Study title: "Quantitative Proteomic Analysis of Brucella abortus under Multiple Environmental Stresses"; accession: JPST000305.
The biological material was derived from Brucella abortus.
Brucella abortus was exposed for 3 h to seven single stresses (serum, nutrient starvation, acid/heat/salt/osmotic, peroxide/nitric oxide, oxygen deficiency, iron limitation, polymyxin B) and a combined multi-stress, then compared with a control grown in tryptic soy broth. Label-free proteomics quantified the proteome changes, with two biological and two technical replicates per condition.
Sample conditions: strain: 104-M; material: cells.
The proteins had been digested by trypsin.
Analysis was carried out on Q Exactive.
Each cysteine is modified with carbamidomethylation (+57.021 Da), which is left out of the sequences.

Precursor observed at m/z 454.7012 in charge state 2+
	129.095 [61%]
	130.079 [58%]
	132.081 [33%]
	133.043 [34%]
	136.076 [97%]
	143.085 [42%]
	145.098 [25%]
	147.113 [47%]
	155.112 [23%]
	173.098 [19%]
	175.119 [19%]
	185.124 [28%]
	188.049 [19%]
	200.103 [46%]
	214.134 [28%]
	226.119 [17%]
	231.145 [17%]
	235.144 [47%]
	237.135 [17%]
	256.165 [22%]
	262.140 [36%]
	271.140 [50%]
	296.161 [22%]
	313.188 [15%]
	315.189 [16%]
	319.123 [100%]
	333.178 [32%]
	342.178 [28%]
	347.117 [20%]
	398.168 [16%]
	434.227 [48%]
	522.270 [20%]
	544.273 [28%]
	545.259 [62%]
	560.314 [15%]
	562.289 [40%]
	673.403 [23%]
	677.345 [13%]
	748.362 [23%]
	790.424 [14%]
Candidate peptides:
1. CWQTADK: 99%
Theoretical neutral mass: 907.3858 Da; Precursor error: +2.2 ppm; Bond coverage: 6 of 6; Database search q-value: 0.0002; Species: Brucella abortus; Residues the ladder does not order: none
What each peak is:
y1	147.113
y2	262.140
y3	333.178
y4	434.227
y5	562.289
y6	748.362
b2	347.117
y5-H2O	544.273
y5-NH3	545.259
a1	133.043
a2	319.123